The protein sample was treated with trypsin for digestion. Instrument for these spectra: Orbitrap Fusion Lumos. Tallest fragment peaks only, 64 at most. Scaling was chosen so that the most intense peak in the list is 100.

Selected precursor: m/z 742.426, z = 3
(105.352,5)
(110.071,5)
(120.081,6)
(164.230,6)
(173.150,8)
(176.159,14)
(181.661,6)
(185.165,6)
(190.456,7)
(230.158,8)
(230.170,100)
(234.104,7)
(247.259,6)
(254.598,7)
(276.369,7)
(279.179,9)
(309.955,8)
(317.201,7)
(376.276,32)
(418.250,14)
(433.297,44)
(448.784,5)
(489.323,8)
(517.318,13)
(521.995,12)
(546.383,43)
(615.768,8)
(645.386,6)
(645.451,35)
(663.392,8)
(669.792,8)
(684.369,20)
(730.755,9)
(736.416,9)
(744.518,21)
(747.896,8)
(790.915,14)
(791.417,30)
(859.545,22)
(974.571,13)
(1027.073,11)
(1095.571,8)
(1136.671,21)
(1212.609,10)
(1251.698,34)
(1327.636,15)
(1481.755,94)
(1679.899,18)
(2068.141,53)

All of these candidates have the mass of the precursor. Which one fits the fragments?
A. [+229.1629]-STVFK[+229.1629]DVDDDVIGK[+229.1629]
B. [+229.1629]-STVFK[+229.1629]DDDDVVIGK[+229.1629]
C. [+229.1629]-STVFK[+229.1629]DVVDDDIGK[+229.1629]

Answer: B
The counts of b and y ions that match are 10 for A, 15 for B and 8 for C.

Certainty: 0.99
Identified fragments:
mz,ion
376.276,y1 +K[+229.1629]
433.297,y2 +G
546.383,y3 +I
645.451,y4 +V
744.518,y5 +V
859.545,y6 +D
974.571,y7 +D
317.201,b1 +[+229.1629]-S
418.250,b2 +T
517.318,b3 +V
1136.671,b6 +FK[+229.1629]D
1251.698,b7 +D
1481.755,b9 +DD
790.915,b10++ +V
1679.899,b11 +V
489.323,a3
736.416,parent-H2O+++
120.081,imm(F)
230.170,cleaved tag